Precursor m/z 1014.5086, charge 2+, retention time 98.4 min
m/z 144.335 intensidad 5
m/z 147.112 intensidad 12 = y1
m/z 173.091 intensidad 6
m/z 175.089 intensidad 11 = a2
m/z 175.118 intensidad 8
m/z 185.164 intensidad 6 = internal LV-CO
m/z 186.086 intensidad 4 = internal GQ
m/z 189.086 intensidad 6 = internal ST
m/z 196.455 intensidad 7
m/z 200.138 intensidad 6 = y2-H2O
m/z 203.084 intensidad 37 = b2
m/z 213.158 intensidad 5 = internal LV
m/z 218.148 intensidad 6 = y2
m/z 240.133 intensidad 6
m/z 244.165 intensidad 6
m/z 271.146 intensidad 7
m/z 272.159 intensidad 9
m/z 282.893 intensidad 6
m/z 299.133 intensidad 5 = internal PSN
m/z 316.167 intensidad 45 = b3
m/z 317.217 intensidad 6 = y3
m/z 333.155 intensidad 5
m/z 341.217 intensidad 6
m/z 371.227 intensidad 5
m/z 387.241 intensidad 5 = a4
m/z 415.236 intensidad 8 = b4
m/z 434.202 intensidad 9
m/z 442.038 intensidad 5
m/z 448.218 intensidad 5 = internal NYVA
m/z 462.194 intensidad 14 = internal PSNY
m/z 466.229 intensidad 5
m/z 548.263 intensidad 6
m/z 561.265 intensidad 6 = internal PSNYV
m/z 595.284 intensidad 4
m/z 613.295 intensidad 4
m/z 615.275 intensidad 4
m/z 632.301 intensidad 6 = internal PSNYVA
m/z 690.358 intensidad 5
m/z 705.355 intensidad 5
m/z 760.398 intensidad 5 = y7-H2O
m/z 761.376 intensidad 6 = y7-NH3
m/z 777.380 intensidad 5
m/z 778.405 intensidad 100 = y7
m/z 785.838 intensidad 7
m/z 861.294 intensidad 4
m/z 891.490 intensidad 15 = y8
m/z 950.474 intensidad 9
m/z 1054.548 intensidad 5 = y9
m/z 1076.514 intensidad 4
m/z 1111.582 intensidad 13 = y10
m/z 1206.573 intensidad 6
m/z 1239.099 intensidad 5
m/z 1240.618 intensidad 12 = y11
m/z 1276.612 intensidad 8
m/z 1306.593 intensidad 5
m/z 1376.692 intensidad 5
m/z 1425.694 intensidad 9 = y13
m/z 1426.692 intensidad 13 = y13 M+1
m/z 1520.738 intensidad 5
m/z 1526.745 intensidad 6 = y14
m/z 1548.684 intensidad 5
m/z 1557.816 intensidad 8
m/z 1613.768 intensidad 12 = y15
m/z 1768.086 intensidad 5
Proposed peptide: AMLVSTGQEGYIPSNYVAK (almost certain)
Mods: none; Elemental formula: C90H142N22O29S; Explained intensity: 66%; Protein's organism: Sparus aurata; Measured neutral mass: 2027.003 Da; Stretches of unproven order: A1-M2, G7-Q8, P13-Y16

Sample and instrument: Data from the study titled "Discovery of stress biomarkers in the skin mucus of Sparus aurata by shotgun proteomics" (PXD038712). The analysed material came from Sparus aurata. The sample: material: skin mucus; treatment: hypoxia. The protease used was trypsin. The instrument was Q Exactive.